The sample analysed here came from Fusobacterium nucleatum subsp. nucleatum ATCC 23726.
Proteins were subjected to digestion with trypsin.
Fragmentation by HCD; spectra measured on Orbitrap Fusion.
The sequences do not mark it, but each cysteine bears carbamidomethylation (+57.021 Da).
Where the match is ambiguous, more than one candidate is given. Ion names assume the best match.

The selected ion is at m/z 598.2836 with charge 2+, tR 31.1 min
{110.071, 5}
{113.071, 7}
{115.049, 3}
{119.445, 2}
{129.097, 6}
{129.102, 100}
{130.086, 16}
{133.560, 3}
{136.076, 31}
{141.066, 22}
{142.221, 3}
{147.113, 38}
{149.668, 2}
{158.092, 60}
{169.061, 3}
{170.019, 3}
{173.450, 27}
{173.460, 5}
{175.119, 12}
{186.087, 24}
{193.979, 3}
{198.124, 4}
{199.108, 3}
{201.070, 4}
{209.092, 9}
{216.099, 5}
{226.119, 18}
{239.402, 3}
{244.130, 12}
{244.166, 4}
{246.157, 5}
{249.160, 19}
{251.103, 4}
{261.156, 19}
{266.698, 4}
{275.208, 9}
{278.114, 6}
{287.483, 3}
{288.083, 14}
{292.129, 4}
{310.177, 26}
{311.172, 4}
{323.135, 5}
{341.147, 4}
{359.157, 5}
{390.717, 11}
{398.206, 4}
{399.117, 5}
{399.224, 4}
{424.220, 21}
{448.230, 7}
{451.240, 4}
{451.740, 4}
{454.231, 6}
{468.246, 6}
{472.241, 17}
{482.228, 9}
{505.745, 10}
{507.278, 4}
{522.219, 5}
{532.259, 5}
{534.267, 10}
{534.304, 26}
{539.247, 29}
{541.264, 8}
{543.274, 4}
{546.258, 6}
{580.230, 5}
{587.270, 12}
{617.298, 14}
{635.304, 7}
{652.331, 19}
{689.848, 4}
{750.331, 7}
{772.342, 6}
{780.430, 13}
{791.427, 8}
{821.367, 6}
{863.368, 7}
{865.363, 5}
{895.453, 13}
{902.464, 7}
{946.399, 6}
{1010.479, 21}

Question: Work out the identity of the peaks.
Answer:
  129.10 y1-H2O
  130.09 y1-NH3
  136.08 imm. Y
  147.11 y1
  158.09 a2
  169.06 b2-NH3
  186.09 b2
  244.13 y2-NH3
  261.16 y2
  278.11 int(YN)
  359.16 int(N(deam)DK)
  390.72 y6++
  399.12 b4-NH3
  424.22 y3
  448.23 y7++
  472.24 int(N(deam)DKI)
  505.75 y8++
  522.22 y4-NH3
  532.26 y9-H2O++
  539.25 y4
  541.26 y9++
  635.30 y5-NH3
  652.33 y5
  772.34 b7
  780.43 y6
  895.45 y7
  1010.48 y8

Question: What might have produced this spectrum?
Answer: NAN(deam)DKIDYNK 99%